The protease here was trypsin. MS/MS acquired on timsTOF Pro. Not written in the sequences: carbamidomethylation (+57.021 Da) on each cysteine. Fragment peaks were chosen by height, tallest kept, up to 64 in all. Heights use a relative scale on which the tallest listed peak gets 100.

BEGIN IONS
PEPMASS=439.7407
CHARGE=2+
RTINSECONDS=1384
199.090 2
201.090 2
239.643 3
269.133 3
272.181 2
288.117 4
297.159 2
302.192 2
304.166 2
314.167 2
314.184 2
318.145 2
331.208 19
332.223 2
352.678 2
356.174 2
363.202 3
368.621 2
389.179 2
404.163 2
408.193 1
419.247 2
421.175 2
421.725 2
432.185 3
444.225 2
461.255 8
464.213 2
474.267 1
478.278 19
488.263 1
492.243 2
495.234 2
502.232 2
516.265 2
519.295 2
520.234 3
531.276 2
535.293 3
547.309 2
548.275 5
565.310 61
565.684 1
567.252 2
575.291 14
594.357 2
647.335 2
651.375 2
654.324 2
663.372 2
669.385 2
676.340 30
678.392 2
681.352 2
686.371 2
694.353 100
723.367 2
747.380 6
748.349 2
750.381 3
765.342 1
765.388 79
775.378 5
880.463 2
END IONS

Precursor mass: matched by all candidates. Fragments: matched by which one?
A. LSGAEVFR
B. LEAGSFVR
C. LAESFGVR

LAESFGVR, labeled C.

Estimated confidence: confident
Assigned peaks: y4++ at 239.643 | internal AES at 288.117 | internal FGV at 304.166 | b3 at 314.167 | y3-NH3 at 314.184 | y3 at 331.208 | internal ESFG at 421.175 | y4-NH3 at 461.255 | y4 at 478.278 | b5 at 548.275 | y5 at 565.310 | y6-H2O at 676.340 | y6 at 694.353 | y7-H2O at 747.380 | y7 at 765.388